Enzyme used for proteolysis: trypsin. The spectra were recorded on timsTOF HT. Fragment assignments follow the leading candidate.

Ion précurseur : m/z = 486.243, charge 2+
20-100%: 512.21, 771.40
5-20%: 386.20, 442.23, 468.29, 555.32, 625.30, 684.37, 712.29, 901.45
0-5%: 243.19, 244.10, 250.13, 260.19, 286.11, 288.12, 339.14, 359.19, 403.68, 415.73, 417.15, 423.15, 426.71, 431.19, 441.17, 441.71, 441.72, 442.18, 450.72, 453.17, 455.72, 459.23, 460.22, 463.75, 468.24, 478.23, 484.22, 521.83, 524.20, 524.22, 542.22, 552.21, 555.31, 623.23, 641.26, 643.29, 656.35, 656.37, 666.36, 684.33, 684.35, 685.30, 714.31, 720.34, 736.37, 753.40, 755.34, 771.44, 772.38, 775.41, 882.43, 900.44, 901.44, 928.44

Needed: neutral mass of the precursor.
Taking the proton mass 1.00728 off the m/z and then multiplying by 2 gives 970.471 Da.

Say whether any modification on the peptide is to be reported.
No, none.

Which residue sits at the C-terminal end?
Lysine, i.e. K.

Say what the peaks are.
y2 +IK 260.19, y4 +HA 468.29, y5 +S 555.32, y6 +E 684.37, y7 +S 771.40, y7^2 386.20, y8 +E 900.44, y8^2 450.72, b3 +AES 288.12, b6 +ESH 641.26, b7 +A 712.29, y6-H2O 666.36, y7-H2O 753.40, y8-H2O 882.43, y8-H2O^2 441.72, b6-H2O 623.23, int. SESH 441.17

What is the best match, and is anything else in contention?
AESESHAIK
How sure: secure, 99%

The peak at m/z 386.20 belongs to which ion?
At m/z 386.20: y7^2, corresponding to the last 7 residues (SESHAIK), charge 2+.

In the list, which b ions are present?
b3, b6 and b7.